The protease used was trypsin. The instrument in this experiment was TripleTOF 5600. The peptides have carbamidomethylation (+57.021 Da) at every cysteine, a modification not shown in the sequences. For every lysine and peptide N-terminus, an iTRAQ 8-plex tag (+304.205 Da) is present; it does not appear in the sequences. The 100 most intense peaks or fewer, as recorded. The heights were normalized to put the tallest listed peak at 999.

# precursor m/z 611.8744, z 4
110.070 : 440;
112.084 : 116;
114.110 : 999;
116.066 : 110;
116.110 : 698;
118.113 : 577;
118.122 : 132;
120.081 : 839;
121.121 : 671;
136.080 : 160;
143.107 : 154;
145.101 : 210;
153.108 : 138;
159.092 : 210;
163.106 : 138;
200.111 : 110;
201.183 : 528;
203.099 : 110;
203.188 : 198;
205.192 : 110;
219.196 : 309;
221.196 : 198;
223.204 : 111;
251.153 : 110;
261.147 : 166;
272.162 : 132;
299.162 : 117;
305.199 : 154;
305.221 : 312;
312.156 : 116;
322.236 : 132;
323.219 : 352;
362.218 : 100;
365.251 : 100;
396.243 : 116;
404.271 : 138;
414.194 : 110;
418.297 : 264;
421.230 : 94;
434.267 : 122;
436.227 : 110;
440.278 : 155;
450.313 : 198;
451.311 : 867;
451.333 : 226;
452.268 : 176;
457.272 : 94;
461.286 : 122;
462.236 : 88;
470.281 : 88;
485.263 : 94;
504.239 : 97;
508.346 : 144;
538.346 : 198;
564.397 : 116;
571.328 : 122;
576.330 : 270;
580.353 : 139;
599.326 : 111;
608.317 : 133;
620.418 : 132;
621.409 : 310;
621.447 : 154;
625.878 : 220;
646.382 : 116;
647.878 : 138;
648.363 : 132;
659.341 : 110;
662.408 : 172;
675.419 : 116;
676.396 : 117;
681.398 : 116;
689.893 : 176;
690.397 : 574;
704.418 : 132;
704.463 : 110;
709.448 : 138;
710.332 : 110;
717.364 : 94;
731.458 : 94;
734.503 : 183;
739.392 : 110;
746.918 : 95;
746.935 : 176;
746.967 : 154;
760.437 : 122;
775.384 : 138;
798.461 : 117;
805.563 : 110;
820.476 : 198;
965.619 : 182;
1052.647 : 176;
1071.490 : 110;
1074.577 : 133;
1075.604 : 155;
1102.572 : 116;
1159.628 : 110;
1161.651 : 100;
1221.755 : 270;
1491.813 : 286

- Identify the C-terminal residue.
  Lysine (K)

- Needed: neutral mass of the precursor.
  Computed: 2443.468 Da. Method: (m/z − 1.00728) × 4.

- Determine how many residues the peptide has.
  14 residues.

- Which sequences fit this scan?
  * LKDEGVELFAIGIK (confidence 0.99)

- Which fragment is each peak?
  114.110 reporter ion, 116.110 reporter ion, 118.113 reporter ion, 118.122 reporter ion, 121.121 reporter ion, 418.297 b1, 451.311 y1, 564.397 y2, 621.409 y3, 625.878 b6^2+, 676.396 y13^3+, 681.398 b7-H2O^2+, 690.397 b7^2+, 734.503 y4, 746.935 b8^2+, 820.476 b9^2+, 965.619 b3

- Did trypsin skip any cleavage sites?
  No cut occurred after K2, so the count is 1.